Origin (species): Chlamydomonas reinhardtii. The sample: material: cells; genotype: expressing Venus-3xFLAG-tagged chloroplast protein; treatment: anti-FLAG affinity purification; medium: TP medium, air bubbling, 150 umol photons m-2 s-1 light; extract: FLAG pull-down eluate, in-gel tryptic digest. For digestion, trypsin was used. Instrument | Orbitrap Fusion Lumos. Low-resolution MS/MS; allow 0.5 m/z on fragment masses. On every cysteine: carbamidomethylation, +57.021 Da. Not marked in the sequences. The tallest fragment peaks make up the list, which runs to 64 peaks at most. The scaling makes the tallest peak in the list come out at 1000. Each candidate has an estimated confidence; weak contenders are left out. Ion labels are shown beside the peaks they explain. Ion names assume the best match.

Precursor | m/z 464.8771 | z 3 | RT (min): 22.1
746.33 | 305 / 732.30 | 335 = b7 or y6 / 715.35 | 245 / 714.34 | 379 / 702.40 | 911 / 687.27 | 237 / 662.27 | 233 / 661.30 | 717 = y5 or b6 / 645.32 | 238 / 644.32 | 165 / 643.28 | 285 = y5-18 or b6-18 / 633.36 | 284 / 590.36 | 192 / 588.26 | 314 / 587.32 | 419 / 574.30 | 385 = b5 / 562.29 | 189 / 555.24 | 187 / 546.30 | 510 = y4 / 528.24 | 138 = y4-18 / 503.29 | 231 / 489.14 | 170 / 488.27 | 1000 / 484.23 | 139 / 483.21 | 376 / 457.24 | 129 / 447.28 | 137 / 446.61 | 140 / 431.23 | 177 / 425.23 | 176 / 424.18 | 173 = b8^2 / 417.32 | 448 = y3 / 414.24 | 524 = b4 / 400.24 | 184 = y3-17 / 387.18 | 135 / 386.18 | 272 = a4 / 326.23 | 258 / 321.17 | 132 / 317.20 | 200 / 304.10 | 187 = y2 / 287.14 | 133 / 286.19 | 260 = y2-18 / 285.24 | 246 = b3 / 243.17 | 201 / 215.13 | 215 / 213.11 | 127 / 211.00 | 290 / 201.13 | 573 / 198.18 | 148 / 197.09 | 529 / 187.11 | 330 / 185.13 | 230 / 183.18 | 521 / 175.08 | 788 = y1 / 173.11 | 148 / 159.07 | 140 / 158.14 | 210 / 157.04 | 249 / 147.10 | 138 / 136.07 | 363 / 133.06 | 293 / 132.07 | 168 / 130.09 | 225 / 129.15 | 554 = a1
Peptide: RAGECSADELER (99%)
Molecular formula: C53H89N19O23S | Monoisotopic mass: 1391.6099 Da | Precursor mass error: -0.3 ppm | Matched intensity: 32% | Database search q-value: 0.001 | From protein: Uncharacterized protein (CHLRE_06g272950v5, A8HVP2) | Position in protein: 56-67 | Species: Chlamydomonas reinhardtii | Precursor neutral mass: 1391.609 Da | Order not shown by the fragments: R1-G3, S6-D8